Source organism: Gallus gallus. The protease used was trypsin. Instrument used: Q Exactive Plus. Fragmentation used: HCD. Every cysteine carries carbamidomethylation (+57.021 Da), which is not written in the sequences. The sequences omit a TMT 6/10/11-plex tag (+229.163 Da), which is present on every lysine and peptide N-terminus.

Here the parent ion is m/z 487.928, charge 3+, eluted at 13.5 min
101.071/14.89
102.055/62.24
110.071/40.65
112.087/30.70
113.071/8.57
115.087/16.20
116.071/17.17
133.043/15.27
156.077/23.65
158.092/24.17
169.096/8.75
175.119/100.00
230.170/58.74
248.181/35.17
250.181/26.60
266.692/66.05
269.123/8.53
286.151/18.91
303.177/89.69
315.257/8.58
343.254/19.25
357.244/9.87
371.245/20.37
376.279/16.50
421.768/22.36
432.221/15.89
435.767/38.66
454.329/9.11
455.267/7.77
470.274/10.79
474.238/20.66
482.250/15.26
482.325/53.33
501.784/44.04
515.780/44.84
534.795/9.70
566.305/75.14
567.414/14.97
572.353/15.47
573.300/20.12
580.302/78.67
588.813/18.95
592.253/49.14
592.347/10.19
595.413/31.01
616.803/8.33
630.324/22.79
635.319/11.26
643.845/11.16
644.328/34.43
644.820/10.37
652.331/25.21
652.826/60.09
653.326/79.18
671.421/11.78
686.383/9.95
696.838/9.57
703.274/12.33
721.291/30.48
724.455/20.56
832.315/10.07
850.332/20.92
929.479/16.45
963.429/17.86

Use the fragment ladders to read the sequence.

The precursor at m/z 487.928, charge 3+, has a neutral mass of 1460.762 Da.

y series (read from the C-terminus; start 19.018, water plus a proton):
y1 175.119: +156.101 = R
y2 303.177: +128.058 = Q
y3 432.221: +129.044 = E
y4 592.253: +160.032 = C(+57.02)
y5 721.291: +129.038 = E
y6 850.332: +129.041 = E
y7 963.429: +113.097 = L/I
Last y ion to whole peptide (MH+): 498.34 = a gap that could be L/I + R, after taking off the terminal +229.16

Result: [gap 498.34]LEECEQR, incomplete where a mass is shown. Leu and Ile weigh the same, so both are written L.

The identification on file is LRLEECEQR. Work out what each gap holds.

(tmt)-LR accounts for the 498.34 gap (calc. 498.348).
Its calculated mass is 1460.761 Da, and the precursor gives 1460.762.

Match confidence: 99%
Annotated peaks: imm(Q) = 101.07; imm(E) = 102.06; imm(R-NH3) = 112.09; imm(C(cam)) = 133.04; y1-NH3 = 158.09; y1 = 175.12; intact tag = 230.17; b2^2 = 250.18; y2-NH3 = 286.15; y2 = 303.18; a1 = 315.26; b1 = 343.25; b4^2 = 371.25; y3 = 432.22; b5^2 = 435.77; precursor-NH3^3 = 482.25; b2-NH3 = 482.33; b6^2 = 515.78; b7^2 = 580.30; y4 = 592.25; b3-NH3 = 595.41; b8-H2O^2 = 635.32; b8^2 = 644.33; y5-H2O = 703.27; y5 = 721.29; b4-NH3 = 724.46; y6-H2O = 832.32; y6 = 850.33; y7 = 963.43